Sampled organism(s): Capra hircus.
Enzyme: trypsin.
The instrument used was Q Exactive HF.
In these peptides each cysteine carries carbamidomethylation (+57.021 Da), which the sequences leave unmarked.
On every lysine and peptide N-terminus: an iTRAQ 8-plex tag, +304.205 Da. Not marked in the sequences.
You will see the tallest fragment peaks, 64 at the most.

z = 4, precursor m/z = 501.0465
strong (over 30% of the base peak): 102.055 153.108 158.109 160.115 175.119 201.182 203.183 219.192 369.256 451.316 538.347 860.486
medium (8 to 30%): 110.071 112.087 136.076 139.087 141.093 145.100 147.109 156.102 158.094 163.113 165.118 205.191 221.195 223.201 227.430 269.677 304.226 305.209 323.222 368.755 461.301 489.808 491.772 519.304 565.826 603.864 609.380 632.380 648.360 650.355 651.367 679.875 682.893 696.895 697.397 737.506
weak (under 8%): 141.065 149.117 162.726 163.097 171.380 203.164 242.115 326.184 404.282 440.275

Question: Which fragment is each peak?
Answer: 369.26 b1^2, 451.32 y1, 538.35 y2, 102.06 imm E, 697.40 b8^2 13C, 305.21 whole tag, 603.86 b6^2, 696.90 b8^2, 269.68 y2^2, 632.38 b7^2, 737.51 b1, 489.81 b4^2, 609.38 y3, 461.30 b3^2

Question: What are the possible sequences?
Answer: KPSGLN(deam)GEASK
Assignment confidence: 0.95

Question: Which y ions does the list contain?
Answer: y1, y2 and y3.

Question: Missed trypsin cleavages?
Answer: Count: 0.

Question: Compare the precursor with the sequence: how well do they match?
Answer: We calculate m/z 501.0490, so the error is -5.1 ppm.

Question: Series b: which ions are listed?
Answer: b1, b3, b4, b6, b7 and b8.